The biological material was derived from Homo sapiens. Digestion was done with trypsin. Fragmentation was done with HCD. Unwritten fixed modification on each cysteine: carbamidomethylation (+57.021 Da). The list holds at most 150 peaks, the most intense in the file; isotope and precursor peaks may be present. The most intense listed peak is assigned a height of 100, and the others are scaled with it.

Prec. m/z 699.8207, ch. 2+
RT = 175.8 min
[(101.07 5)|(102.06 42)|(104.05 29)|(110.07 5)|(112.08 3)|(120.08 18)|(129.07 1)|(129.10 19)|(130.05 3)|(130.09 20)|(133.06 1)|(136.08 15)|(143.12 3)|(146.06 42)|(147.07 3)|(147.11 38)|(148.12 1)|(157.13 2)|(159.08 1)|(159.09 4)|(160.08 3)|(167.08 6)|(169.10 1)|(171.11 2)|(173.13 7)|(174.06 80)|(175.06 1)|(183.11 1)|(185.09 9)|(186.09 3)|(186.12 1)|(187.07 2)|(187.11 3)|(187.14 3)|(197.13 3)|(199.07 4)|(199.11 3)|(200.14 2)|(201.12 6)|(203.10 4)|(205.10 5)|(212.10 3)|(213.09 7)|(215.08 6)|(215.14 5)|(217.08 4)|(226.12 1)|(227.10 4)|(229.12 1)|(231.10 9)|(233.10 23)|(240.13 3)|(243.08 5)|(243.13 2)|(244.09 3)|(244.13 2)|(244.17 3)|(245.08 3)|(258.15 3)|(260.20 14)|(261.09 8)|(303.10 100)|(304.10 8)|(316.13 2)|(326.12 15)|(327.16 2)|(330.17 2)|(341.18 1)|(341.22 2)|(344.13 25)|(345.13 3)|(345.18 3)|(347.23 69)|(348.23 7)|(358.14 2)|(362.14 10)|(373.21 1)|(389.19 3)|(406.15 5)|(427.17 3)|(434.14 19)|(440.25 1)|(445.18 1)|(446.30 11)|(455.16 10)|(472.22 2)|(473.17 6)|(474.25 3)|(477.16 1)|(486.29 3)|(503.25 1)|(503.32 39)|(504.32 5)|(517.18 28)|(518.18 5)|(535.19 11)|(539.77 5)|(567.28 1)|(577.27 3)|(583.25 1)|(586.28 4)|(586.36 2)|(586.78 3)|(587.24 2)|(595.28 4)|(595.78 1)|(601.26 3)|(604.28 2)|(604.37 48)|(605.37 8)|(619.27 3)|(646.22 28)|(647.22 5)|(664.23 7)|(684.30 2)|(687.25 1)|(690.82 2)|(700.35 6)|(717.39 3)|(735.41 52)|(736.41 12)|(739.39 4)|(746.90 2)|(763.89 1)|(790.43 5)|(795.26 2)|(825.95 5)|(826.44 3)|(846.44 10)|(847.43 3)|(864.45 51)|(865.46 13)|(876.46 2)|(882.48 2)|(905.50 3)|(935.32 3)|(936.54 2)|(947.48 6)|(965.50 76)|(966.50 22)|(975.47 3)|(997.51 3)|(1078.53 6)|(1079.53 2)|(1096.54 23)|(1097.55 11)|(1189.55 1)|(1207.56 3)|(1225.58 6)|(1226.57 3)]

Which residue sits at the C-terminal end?
K, that is, lysine.

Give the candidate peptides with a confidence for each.
* [+42.0106]-MEMTEMTGVSLK | 99%

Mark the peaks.
102.06: imm. E, 104.05: imm. M, 129.10: y1-18, 130.09: y1-17, 146.06: a1, 147.07: a1 iso1, 147.11: y1, 148.12: y1 iso1, 159.08: internal-TG, 169.10: internal-VS-18, 173.13: internal-SL-28, 174.06: b1, 175.06: b1 iso1, 183.11: internal-SL-18, 187.11: internal-VS, 201.12: internal-SL, 203.10: internal-TE-28, 205.10: internal-MT-28, 213.09: internal-TE-18, 215.08: internal-MT-18, 226.12: internal-GVS-18, 231.10: internal-TE, 233.10: internal-MT, 240.13: internal-TGV-18, 243.08: internal-EM-18, 244.13: internal-GVS, 258.15: internal-TGV, 260.20: y2, 261.09: internal-EM, 303.10: b2, 304.10: b2 iso1, 344.13: internal-EMT-18, 345.13: internal-EMT-18 iso1, 345.18: internal-TGVS, 347.23: y3, 348.23: y3 iso1, 362.14: internal-EMT, 389.19: internal-MTGV, 406.15: a3, 434.14: b3, 446.30: y4, 474.25: y9-18(2+), 486.29: y5-17, 503.32: y5, 504.32: y5 iso1, 517.18: b4-18, 518.18: b4-18 iso1, 535.19: b4, 539.77: y10-18(2+), 586.36: y6-18, 604.37: y6, 605.37: y6 iso1, 646.22: b5-18, 647.22: b5-18 iso1, 664.23: b5, 690.82: prec-18(2+), 717.39: y7-18, 735.41: y7, 736.41: y7 iso1, 846.44: y8-18, 847.43: y8-17, 864.45: y8, 865.46: y8 iso1, 935.32: b8-18, 947.48: y9-18, 965.50: y9, 966.50: y9 iso1, 1078.53: y10-18, 1079.53: y10-18 iso1, 1096.54: y10, 1097.55: y10 iso1, 1207.56: y11-18, 1225.58: y11

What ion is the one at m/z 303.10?
Peak m/z 303.10 -> b2: the first 2 residues (ME), charge 1+.

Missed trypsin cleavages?
No, none.

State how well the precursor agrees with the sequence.
Calc. m/z 699.8193, error +2.0 ppm.